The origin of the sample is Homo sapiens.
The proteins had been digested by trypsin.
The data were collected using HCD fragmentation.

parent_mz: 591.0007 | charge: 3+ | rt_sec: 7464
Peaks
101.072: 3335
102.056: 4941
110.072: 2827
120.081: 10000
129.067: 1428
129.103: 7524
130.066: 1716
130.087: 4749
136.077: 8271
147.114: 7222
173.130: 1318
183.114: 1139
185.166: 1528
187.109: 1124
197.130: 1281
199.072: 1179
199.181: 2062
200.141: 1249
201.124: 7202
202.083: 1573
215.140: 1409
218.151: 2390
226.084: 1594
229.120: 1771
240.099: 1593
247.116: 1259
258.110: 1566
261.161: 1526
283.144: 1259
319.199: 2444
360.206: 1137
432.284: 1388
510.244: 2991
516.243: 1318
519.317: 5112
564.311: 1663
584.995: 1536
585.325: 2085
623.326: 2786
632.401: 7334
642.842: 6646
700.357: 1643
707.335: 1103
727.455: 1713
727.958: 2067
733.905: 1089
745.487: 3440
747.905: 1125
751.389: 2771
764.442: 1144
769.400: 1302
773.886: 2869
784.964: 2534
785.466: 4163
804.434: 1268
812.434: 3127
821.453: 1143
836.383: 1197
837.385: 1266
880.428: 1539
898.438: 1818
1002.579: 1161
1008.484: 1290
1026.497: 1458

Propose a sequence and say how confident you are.
ENQRLQEQILSLTAK (secure, 99%)

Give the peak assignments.
immonium Q (101.072); a1+ (102.056); y1-H2O+ (129.103); y1-NH3+ (130.087); y1+ (147.114); LT-H2O internal (197.130); y2-H2O+ (200.141); y2-NH3+ (201.124); LT internal (215.140); y2+ (218.151); b2-H2O+ (226.084); QE-H2O internal (240.099); QE internal (258.110); y3+ (319.199); y4+ (432.284); b4-H2O+ (510.244); y5+ (519.317); precursor-H2O+++ (584.995); precursor-NH3+++ (585.325); b5-H2O+ (623.326); y6+ (632.401); y7+ (745.487); b6-H2O+ (751.389); y13++ (764.442); b6+ (769.400); b14-NH3++ (804.434); b7-H2O+ (880.428); b7+ (898.438); y9+ (1002.579); b8-H2O+ (1008.484); b8+ (1026.497)

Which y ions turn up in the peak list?
y1, y2, y3, y4, y5, y6, y7, y9 and y13.

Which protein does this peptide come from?
Protein AF-17 (MLLT6, P55198), residues 732 to 746.